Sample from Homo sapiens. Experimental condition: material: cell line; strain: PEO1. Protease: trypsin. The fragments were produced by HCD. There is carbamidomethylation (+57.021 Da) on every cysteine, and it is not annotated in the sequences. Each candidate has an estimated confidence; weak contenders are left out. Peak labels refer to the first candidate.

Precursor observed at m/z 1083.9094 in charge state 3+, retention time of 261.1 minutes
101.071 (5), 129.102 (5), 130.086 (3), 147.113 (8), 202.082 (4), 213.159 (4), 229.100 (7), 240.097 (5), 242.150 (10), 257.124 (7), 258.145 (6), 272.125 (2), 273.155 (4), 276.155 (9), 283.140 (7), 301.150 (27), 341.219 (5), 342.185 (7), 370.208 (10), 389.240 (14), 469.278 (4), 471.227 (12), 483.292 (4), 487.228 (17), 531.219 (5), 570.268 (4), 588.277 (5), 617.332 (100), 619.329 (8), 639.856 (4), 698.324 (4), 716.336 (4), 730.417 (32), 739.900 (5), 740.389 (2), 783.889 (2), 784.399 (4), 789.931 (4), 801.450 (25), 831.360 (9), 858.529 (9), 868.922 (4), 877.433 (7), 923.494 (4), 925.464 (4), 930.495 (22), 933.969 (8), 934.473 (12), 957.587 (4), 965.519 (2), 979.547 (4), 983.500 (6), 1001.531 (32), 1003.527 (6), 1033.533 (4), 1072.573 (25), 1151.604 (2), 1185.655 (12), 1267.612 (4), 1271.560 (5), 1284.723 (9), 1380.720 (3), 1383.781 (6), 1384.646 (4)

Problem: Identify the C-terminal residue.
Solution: It is lysine (K).

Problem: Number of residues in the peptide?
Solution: Number of residues: 30.

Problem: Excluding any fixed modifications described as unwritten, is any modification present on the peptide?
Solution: No, there is none to report.

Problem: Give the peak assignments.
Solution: {"y1 +K": 147.113, "y2 +E": 276.155, "y3 +L": 389.240, "y5 +PM": 617.332, "y6 +L": 730.417, "y7 +A": 801.450, "y8 +E": 930.495, "y9 +A": 1001.531, "y10 +A": 1072.573, "y11 +L": 1185.655, "y12 +V": 1284.723, "y13 +V": 1383.781, "b2 +NS": 202.082, "b3 +V": 301.150, "b4 +W": 487.228, "b5 +T": 588.277, "b6 +Q": 716.336, "b7 +D": 831.360, "b12": 1271.560, "b13 +I": 1384.646, "y1-H2O": 129.102, "y1-NH3": 130.086, "y2-H2O": 258.145, "b3-H2O": 283.140, "b5-H2O": 570.268, "b6-H2O": 698.324, "a3": 273.155, "internal LV": 213.159, "internal PM": 229.100, "internal QI": 242.150, "internal QQ": 257.124, "internal AAE": 272.125, "internal QLV": 341.219, "internal LPM": 342.185, "internal LQQ": 370.208, "internal QQLV": 469.278, "internal PMLE": 471.227, "internal QILQ": 483.292, "internal WTQD": 531.219, "imm. Q": 101.071}

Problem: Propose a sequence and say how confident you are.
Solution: NSVWTQDGPSAQILQQLVVLAAEALPMLEK (confidence 99%)

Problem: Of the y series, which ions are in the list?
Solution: y1, y2, y3, y5, y6, y7, y8, y9, y10, y11, y12 and y13.

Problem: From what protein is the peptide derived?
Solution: Nucleolar protein 6 (NOL6, Q9H6R4), residues 957 to 986.

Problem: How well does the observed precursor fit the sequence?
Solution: With a calculated m/z of 1083.9111, the error comes to -1.6 ppm.

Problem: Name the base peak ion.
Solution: mz=617.332; ion=y5; description=the last 5 residues (PMLEK), charge 1+